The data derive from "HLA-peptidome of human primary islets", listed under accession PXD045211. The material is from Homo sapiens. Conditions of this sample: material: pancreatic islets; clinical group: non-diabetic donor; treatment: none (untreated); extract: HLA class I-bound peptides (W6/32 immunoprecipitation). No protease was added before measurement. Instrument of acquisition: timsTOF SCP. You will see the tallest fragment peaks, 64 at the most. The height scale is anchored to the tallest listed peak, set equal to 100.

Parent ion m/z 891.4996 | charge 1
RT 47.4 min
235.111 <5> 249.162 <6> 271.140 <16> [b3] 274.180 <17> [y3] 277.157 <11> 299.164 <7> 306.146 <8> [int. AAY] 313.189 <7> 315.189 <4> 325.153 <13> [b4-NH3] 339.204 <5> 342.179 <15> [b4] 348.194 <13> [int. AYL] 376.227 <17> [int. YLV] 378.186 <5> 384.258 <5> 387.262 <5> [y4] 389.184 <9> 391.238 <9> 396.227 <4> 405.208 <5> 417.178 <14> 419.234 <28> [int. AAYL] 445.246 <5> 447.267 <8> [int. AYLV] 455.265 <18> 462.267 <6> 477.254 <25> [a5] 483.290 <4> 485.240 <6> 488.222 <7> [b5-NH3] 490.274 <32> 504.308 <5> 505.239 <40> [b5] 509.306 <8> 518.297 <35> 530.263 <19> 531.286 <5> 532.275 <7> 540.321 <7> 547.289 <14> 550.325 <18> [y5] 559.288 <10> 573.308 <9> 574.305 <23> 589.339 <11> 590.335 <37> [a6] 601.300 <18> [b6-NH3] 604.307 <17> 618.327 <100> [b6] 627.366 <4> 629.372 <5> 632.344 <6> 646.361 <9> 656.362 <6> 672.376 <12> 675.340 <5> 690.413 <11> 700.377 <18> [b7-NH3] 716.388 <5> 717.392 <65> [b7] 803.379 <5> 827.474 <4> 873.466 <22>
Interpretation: AQAAYLVGV, probability 99%
Formula: C41H66N10O12
Precursor mass error: +6.9 ppm
Backbone bonds with an ion: 5 of 8
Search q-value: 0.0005
Organism: Homo sapiens
Precursor neutral mass: 890.492 Da